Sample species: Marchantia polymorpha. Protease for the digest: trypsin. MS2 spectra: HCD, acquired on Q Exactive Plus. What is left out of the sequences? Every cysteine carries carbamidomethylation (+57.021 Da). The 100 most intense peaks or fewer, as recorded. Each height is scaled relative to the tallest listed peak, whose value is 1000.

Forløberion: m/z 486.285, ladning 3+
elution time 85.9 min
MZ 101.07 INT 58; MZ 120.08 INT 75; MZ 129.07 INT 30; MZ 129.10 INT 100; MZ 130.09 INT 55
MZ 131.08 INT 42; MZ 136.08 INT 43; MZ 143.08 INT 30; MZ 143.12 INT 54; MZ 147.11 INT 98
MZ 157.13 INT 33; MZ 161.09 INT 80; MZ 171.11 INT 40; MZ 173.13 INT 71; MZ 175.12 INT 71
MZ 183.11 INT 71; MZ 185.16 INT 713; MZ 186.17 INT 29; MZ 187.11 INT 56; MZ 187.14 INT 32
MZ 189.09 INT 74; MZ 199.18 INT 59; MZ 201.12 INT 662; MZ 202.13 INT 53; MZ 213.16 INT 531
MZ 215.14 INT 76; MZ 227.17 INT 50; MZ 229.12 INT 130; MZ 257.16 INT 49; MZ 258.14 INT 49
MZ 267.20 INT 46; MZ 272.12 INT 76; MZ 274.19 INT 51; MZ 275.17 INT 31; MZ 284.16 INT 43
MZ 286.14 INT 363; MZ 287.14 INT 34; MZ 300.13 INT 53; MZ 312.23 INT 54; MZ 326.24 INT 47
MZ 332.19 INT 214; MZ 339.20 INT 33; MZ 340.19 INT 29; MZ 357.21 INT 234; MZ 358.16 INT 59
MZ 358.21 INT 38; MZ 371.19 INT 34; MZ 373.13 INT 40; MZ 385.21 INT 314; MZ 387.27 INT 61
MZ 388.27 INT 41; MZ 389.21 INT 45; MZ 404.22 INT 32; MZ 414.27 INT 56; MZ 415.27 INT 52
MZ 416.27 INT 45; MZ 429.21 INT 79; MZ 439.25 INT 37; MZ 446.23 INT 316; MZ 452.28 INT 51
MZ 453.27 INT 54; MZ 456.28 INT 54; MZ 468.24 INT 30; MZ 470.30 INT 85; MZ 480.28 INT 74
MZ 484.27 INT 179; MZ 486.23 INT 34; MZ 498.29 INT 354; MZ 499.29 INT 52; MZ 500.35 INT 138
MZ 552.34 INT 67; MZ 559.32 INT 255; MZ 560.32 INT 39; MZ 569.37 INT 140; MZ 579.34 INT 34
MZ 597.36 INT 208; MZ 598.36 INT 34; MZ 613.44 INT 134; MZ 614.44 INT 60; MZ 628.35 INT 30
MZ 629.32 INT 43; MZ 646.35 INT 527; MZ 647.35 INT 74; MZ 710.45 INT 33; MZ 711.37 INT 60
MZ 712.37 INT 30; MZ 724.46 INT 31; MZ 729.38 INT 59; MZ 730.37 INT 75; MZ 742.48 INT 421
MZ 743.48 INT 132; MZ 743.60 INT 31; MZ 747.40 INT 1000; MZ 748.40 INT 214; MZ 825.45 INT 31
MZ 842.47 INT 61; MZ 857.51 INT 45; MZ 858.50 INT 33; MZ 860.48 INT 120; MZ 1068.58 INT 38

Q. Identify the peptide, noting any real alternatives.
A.
#1 LVLGDVITSLNGQK: 0.99

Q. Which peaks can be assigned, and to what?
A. 147.11 = y1 | 275.17 = y2 | 332.19 = y3 | 446.23 = y4 | 559.32 = y5 | 646.35 = y6 | 747.40 = y7 | 860.48 = y8 | 480.28 = y9²⁺ | 213.16 = b2 | 326.24 = b3 | 498.29 = b5 | 597.36 = b6 | 129.10 = y1-H2O | 130.09 = y1-NH3 | 257.16 = y2-H2O | 258.14 = y2-NH3 | 429.21 = y4-NH3 | 629.32 = y6-NH3 | 729.38 = y7-H2O | 730.37 = y7-NH3 | 842.47 = y8-H2O | 579.34 = b6-H2O | 185.16 = a2 | 470.30 = a5 | 143.12 = LG-CO internal | 161.09 = TS-CO internal | 171.11 = LG internal | 173.13 = SL-CO internal | 183.11 = SL-H2O internal | 187.14 = IT-CO internal | 189.09 = TS internal | 201.12 = SL internal | 215.14 = IT internal | 272.12 = GDV internal | 286.14 = LGD internal | 300.13 = NGQ internal | 385.21 = VLGD internal | 101.07 = imm(Q) | 186.17 = a2 iso1 | 202.13 = SL internal iso1 | 287.14 = LGD internal iso1 | 499.29 = b5 iso1 | 598.36 = b6 iso1 | 647.35 = y6 iso1 | 748.40 = y7 iso1
Probably co-isolated: DIELLLVR/2 at m/z 485.80, with 175.12 = y1 | 229.12 = b2 | 274.19 = y2 | 358.16 = b3 | 387.27 = y3 | 500.35 = y4 | 613.44 = y5 | 742.48 = y6